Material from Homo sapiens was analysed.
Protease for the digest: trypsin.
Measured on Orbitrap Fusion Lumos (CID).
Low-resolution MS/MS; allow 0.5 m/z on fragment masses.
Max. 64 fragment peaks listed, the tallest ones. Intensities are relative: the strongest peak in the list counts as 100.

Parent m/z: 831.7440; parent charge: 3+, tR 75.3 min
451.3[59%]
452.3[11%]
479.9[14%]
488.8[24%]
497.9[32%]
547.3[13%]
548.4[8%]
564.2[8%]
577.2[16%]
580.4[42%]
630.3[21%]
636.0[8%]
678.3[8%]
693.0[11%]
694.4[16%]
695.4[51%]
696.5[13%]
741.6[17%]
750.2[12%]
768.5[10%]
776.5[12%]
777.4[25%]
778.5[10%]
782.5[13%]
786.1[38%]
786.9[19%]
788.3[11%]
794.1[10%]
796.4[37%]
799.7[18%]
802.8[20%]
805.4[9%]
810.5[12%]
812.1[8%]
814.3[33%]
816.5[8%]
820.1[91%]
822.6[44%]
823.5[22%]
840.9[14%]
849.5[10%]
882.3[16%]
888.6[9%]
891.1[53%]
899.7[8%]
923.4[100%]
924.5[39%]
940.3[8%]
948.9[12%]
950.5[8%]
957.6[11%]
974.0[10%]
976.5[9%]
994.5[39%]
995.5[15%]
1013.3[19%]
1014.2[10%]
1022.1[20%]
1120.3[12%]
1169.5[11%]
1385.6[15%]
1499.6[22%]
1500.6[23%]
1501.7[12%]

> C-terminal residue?
K, lysine.

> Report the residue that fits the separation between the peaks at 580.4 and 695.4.
The spacing comes out at 115.0. That corresponds to aspartate (D), residue mass 115.0.

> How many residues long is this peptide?
The peptide has 16 residues.

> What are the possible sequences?
[TMTpro]-ELFQTPC[Methylthio]TDNPTTDEK[TMTpro]
How sure: 99%

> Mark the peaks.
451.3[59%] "y1"
452.3[11%] "y1 M+1"
479.9[14%] "none"
488.8[24%] "none"
497.9[32%] "y6^2"
547.3[13%] "b2"
548.4[8%] "none"
564.2[8%] "none"
577.2[16%] "none"
580.4[42%] "y2"
630.3[21%] "none"
636.0[8%] "b8^2"
678.3[8%] "y3-NH3"
693.0[11%] "none"
694.4[16%] "b3"
695.4[51%] "y3"
696.5[13%] "y3 M+1"
741.6[17%] "none"
750.2[12%] "b10^2"
768.5[10%] "none"
776.5[12%] "none"
777.4[25%] "none"
778.5[10%] "none"
782.5[13%] "none"
786.1[38%] "y11^2"
786.9[19%] "none"
788.3[11%] "none"
794.1[10%] "none"
796.4[37%] "y4"
799.7[18%] "none"
802.8[20%] "none"
805.4[9%] "b4-NH3"
810.5[12%] "none"
812.1[8%] "none"
814.3[33%] "none"
816.5[8%] "none"
820.1[91%] "none"
822.6[44%] "b4"
823.5[22%] "b4 M+1"
840.9[14%] "none"
849.5[10%] "b12^2"
882.3[16%] "none"
888.6[9%] "none"
891.1[53%] "b13-H2O^2"
899.7[8%] "none"
923.4[100%] "b5"
924.5[39%] "b5 M+1"
940.3[8%] "none"
948.9[12%] "none"
950.5[8%] "none"
957.6[11%] "b14^2"
974.0[10%] "y14^2"
976.5[9%] "y6-H2O"
994.5[39%] "y6"
995.5[15%] "y6 M+1"
1013.3[19%] "none"
1014.2[10%] "none"
1022.1[20%] "b15^2 or y15-NH3^2"
1120.3[12%] "none"
1169.5[11%] "b7"
1385.6[15%] "b9"
1499.6[22%] "b10"
1500.6[23%] "b10 M+1"
1501.7[12%] "none"

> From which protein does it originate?
Proliferation marker protein Ki-67 (MKI67, P46013), residues 1837 to 1852.

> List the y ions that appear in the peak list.
y1, y2, y3, y4, y6, y11 and y14.

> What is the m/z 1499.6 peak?
The ion b10 accounts for m/z 1499.6: the first 10 residues (ELFQTPCTDN), charge 1+.